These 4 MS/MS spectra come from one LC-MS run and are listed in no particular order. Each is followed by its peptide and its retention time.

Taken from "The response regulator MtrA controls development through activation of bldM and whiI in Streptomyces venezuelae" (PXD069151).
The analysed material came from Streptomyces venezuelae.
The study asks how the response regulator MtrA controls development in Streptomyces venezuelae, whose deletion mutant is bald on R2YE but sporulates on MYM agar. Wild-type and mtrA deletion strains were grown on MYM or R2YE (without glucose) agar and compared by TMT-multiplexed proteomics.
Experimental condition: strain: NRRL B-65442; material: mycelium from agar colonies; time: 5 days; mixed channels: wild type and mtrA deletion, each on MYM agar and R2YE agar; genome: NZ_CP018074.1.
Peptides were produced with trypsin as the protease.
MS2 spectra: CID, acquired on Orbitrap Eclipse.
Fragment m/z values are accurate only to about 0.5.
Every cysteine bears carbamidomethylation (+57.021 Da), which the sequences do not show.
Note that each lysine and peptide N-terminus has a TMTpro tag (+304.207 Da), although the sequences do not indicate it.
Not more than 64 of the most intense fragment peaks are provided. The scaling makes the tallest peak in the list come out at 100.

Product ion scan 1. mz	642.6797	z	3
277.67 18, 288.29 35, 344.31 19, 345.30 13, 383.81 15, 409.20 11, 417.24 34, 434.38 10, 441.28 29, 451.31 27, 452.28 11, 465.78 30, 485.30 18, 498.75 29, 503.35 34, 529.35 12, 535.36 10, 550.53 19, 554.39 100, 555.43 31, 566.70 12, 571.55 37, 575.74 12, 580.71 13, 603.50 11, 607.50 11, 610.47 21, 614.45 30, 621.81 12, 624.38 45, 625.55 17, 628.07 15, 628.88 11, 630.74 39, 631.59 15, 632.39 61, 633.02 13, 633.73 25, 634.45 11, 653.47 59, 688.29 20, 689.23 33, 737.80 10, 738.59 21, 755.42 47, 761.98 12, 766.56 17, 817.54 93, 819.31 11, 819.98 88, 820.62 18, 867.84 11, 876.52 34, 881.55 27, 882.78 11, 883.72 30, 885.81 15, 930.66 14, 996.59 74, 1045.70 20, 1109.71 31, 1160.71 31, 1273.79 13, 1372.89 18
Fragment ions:
554.39: y4
817.54: b5
819.98: b12²⁺
996.59: y8
632.39: b3
653.47: y5
755.42: b11²⁺
288.29: y2
417.24: y3
876.52: b13²⁺
503.35: b2
1160.71: b8
1109.71: y9
614.45: b3-H2O
441.28: y7²⁺
498.75: y8²⁺
881.55: y7
610.47: y10-H2O²⁺
1045.70: b7
485.30: b2-H2O
1372.89: b10
766.56: y6
383.81: y6²⁺
930.66: b6
1273.79: b9
Candidate sequences: {"PTEGQIDDLVHEIR": 0.99}
RT: 72.6 min

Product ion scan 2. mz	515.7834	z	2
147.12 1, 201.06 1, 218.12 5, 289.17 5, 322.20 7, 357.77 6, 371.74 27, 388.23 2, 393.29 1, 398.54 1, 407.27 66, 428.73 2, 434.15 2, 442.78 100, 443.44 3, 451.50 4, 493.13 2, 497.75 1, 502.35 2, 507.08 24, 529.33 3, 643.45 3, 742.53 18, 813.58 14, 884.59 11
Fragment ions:
442.78: b6²⁺
407.27: b5²⁺
371.74: b4²⁺
507.08: parent-H2O²⁺
742.53: b4
813.58: b5
884.59: b6
289.17: y3
218.12: y2
529.33: b2
643.45: b3
147.12: y1
Candidate sequences: {"SHNVAAQ": 0.99}
RT: 25.9 min

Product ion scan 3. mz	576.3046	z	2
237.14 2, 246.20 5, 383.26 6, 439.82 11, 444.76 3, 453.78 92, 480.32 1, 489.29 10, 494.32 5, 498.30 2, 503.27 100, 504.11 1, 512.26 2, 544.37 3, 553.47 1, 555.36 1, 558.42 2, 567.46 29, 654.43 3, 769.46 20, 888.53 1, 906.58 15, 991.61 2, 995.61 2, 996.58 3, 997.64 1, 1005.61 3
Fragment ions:
503.27: b6²⁺
453.78: b5²⁺
567.46: parent-H2O²⁺
769.46: b4
906.58: b5
383.26: y3
494.32: b6-H2O²⁺
246.20: y2
654.43: b3
444.76: b5-H2O²⁺
1005.61: b6
555.36: b2
888.53: b5-H2O
Candidate sequences: {"SYVDHVQ": 0.99}
RT: 41.4 min

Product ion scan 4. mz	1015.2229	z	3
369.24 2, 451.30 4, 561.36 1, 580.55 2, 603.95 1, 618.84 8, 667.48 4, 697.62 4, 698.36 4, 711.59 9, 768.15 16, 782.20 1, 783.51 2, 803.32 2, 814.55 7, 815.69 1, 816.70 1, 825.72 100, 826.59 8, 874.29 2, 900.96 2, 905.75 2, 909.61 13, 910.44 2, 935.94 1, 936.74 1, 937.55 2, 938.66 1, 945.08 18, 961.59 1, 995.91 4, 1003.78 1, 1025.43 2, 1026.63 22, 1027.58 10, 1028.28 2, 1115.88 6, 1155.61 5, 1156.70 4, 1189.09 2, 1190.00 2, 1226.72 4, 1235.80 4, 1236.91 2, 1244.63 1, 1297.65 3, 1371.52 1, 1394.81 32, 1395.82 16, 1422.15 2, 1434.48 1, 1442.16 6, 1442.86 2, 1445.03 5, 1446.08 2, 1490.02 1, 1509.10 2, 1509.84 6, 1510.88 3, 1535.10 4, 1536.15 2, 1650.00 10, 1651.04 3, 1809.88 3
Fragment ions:
825.72: b9²⁺
1394.81: y10
1026.63: y6
945.08: b12²⁺
768.15: b8²⁺
1395.82: y10 M+1
909.61: b11²⁺ or a3
1650.00: b9
1027.58: y6 M+1
711.59: b7²⁺
814.55: y4
1115.88: b15²⁺
1509.84: y11
1155.61: y7
1156.70: y7 M+1
1226.72: y8
667.48: y3
451.30: y1
1535.10: b8
1235.80: b6
1297.65: y9
1510.88: y11 M+1
1651.04: b9 M+1
1236.91: b6 M+1
1189.09: b16²⁺
580.55: y2
874.29: b10²⁺
1536.15: b8 M+1
815.69: y4 M+1
Candidate sequences: {"AKEQGLWLDPAAEPDFSEK": 0.99}
RT: 81.8 min